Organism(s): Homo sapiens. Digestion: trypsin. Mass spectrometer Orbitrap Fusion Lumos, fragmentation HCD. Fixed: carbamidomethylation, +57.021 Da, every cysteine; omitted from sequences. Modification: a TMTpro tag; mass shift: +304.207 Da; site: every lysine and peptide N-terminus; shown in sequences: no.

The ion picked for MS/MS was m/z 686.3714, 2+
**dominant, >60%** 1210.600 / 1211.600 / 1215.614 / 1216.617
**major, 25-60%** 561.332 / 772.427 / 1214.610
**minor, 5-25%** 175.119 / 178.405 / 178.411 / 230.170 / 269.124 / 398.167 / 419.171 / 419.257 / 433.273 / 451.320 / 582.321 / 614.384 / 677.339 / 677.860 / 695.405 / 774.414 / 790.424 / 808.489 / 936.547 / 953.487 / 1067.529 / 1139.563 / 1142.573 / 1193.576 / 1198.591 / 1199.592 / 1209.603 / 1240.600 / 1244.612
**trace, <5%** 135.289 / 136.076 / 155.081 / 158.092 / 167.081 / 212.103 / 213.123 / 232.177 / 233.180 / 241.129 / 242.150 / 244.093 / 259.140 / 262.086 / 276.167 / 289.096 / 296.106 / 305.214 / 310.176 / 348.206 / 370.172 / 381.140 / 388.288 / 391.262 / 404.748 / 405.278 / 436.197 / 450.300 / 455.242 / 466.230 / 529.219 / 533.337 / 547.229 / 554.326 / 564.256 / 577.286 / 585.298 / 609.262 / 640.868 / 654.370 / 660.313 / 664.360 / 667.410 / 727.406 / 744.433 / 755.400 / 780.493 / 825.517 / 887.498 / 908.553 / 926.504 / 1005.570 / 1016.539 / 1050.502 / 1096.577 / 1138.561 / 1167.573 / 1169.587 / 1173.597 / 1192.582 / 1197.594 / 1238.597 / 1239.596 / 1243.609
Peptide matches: {"NYLLQCTR": 0.99}
Elemental formula: C53[13C]7H99N15[15N]2O17S | Theoretical neutral mass: 1370.7301 Da | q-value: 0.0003 | Observed mass: 1370.728 Da
Peak identities: 136.076 immonium Y, 158.092 y1-NH3, 175.119 y1, 259.140 y2-NH3, 276.167 y2, 305.214 cleaved tag, 391.262 a1, 419.171 y3-NH3, 419.257 b1, 436.197 y3, 547.229 y4-NH3, 554.326 a2, 564.256 y4, 582.321 b2, 660.313 y5-NH3, 667.410 a3, 677.339 y5, 677.860 p-NH3^2, 695.405 b3, 780.493 a4, 790.424 y6, 808.489 b4, 908.553 a5, 936.547 b5, 953.487 y7, 1096.577 b6